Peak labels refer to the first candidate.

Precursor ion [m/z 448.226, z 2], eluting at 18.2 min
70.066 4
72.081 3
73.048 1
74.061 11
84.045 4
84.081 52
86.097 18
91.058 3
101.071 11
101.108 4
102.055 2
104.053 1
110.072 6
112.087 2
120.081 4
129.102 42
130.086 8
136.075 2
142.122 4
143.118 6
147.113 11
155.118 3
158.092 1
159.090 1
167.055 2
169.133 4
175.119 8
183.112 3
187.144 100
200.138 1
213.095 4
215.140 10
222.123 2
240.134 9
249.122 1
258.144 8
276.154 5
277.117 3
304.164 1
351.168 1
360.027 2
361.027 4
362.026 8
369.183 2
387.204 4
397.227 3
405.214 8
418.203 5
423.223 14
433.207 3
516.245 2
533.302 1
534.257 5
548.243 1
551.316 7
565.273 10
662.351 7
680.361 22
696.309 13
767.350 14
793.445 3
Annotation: 175.119 (y1 +R), 304.164 (y2 +E), 418.203 (y4 +GG), 565.273 (y5 +F), 696.309 (y6 +M), 767.350 (y7 +A), 200.138 (b2 +KA), 158.092 (y1-NH3), 548.243 (y5-NH3), 183.112 (b2-NH3), 101.108 (a1), 84.045 (E-H2O immonium), 84.081 (K-NH3 immonium), 102.055 (E immonium), 104.053 (M immonium), 112.087 (R-NH3 immonium), 120.081 (F immonium)
Rank 1: KAMFGGER
Match confidence: good
Other possibilities: -
Calculated mass: 894.4382 Da
Intensity explained: 25%
Precursor neutral mass: 894.437 Da
Stretches of unproven order: none
Probable second peptide in the scan: TIEKFEK [z=2] - 147.113 (y1), 215.140 (b2), 276.154 (y2), 423.223 (y3), 551.316 (y4), 680.361 (y5), 793.445 (y6)

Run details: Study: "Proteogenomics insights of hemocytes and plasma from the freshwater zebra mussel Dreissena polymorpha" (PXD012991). Species: Dreissena polymorpha. The proteins had been digested by trypsin. Spectra were acquired on Q Exactive.